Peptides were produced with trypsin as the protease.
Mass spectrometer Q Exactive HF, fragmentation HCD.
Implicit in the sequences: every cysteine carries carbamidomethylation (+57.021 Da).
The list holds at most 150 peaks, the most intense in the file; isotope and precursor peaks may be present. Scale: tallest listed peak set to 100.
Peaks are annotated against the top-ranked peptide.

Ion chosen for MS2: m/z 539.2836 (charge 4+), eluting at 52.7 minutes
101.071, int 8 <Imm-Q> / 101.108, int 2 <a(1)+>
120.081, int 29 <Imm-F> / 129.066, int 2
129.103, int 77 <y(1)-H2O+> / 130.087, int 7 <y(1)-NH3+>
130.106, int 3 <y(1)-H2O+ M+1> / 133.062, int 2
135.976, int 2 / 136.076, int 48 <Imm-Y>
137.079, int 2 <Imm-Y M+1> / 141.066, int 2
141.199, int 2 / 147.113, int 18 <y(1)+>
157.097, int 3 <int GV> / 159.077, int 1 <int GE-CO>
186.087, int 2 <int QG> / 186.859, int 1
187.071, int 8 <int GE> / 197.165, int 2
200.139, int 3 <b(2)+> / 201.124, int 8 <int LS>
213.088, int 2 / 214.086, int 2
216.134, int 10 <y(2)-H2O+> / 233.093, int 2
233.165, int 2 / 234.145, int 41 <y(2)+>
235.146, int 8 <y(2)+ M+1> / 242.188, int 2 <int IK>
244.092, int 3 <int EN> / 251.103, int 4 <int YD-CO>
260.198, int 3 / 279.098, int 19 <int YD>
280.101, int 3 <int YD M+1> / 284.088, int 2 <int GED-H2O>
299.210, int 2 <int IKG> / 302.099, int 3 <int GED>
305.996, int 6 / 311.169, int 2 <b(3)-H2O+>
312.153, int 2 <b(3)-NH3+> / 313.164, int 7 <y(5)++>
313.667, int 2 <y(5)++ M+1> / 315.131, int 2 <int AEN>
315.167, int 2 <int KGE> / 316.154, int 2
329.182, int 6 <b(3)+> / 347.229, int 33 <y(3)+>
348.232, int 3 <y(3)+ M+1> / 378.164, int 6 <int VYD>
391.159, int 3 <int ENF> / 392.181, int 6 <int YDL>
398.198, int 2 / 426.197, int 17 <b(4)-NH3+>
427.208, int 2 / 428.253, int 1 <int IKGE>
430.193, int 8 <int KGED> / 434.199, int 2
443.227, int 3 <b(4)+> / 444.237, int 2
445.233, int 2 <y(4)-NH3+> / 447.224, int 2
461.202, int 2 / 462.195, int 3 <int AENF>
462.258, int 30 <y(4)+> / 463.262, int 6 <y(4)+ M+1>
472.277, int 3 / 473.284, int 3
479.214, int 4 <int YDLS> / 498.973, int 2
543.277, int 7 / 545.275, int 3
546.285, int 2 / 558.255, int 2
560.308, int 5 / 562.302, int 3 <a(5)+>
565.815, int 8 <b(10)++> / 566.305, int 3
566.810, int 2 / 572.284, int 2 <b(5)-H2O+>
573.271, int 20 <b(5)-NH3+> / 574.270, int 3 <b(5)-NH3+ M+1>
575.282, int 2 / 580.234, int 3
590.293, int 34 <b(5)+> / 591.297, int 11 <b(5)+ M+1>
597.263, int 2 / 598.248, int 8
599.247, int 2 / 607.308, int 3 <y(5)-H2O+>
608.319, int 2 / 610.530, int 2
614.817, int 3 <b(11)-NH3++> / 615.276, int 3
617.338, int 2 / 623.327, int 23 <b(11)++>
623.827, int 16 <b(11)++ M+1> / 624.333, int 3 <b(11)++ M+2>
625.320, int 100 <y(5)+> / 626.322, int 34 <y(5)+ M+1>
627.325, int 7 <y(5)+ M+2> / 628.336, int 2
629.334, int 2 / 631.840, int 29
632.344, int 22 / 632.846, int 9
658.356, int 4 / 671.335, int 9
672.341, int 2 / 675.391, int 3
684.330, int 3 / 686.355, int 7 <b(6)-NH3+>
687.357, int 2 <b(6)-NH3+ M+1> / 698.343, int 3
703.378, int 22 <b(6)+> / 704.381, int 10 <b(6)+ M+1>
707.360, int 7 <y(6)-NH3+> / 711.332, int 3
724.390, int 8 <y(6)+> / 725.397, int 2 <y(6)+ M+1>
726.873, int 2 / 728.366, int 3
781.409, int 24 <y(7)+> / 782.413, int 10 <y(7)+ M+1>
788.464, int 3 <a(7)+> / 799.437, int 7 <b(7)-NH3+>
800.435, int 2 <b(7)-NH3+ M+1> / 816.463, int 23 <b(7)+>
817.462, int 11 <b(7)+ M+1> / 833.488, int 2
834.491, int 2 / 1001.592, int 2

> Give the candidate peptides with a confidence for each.
* KAENFIIKGEDQGVYDLSK (very high, 99%)

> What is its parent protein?
Spore coat protein (sipL, Q181G7), residues 441 to 459.

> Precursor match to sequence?
A theoretical m/z of 539.2824 puts the error at +2.2 ppm.